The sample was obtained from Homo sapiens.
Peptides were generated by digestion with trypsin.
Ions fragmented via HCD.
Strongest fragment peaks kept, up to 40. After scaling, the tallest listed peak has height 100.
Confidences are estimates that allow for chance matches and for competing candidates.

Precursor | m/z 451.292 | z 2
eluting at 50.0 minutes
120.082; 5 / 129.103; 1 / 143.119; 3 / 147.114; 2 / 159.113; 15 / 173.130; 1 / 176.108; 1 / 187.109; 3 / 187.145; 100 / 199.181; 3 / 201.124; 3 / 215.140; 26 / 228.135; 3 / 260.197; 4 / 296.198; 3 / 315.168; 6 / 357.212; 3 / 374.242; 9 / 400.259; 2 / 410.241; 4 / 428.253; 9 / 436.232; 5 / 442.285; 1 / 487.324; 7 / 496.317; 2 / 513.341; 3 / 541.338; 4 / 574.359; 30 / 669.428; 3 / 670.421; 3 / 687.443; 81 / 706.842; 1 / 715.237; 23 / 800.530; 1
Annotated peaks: 147.114 -> y1+ +K, 260.197 -> y2+ +L, 374.242 -> y3+ +N, 487.324 -> y4+ +L, 574.359 -> y5+ +S, 687.443 -> y6+ +L, 800.530 -> y7+ +L, 215.140 -> b2+ +TL, 129.103 -> y1-H2O+, 357.212 -> y3-NH3+, 669.428 -> y6-H2O+, 670.421 -> y6-NH3+, 187.145 -> a2+, 442.285 -> p-H2O++, 173.130 -> internal LS-CO, 201.124 -> internal LS, 228.135 -> internal LN, 315.168 -> internal SLN, 428.253 -> internal LSLN
ID: TLLSLNLK (0.99)
Modifications: none; Elemental formula: C41H76N10O12; Calculated mass: 900.5644 Da; Matched intensity: 79%; Cleavages seen: 7 of 7; Source protein: THAP domain-containing protein 2 (THAP2, Q9H0W7); Measured neutral mass: 900.569 Da; Order not fixed by the main ion series: none